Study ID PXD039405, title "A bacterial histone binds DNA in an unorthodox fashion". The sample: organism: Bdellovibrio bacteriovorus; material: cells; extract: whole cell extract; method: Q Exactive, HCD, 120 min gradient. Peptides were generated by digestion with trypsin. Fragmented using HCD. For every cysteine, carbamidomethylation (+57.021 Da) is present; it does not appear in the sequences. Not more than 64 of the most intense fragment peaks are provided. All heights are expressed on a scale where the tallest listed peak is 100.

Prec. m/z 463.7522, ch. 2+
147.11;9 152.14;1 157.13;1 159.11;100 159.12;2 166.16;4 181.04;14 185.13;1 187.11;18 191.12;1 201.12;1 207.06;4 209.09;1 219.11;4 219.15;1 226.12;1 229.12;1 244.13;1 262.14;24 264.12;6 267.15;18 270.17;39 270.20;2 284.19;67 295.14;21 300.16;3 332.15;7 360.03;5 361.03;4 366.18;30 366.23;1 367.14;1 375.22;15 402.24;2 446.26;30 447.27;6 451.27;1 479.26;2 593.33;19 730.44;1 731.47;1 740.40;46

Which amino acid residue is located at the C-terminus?
The residue is lysine (K).

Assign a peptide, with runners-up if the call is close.
- SVFFALDK, 0.99

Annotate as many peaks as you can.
{"y1": 147.11, "int(AL-CO)": 157.13, "a2": 159.11, "int(AL)": 185.13, "b2": 187.11, "int(FA-CO)": 191.12, "int(LD-CO)": 201.12, "int(FA)": 219.11, "int(LD)": 229.12, "y2-H2O": 244.13, "y2": 262.14, "int(FF-CO)": 267.15, "int(FF)": 295.14, "int(ALD)": 300.16, "int(FFA)": 366.18, "y3": 375.22, "y4": 446.26, "int(FFAL)": 479.26, "y5": 593.33, "y6": 740.40}

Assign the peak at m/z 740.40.
The peak at m/z 740.40 comes from y6, that is, the last 6 residues (FFALDK), charge 1+.